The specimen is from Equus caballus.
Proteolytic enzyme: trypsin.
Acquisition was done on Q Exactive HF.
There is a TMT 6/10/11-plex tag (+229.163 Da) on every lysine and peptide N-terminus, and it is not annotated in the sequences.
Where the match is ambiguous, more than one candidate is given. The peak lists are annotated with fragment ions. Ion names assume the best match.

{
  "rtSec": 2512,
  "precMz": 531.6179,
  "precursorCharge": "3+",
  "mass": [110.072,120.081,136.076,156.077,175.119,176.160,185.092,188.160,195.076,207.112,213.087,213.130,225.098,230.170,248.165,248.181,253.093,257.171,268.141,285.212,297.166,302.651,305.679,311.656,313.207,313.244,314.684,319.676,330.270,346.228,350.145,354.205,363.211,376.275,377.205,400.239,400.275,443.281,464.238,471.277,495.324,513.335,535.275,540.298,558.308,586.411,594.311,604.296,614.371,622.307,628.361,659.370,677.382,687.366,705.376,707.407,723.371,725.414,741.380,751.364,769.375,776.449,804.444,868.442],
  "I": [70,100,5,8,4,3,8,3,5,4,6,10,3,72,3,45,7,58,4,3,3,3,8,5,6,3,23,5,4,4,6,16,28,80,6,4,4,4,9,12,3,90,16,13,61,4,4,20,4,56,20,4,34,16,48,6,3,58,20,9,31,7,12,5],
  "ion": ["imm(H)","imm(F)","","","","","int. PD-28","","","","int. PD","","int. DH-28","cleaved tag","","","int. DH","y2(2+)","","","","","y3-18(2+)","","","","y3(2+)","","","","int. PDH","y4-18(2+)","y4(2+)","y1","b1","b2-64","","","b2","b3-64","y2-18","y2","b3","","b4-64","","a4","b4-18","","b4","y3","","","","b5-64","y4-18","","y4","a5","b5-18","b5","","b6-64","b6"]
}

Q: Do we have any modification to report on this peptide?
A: Yes. Present: oxidation on M1.

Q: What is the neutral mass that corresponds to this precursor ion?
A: Take the m/z, subtract 1.00728, multiply what remains by 3, and you get 1591.832 Da.

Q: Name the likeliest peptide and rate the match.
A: M(+15.99)SASFVPDHK (confidence 99%)

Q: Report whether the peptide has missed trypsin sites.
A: Count: 0.

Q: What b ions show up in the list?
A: b1, b2, b3, b4, b5 and b6.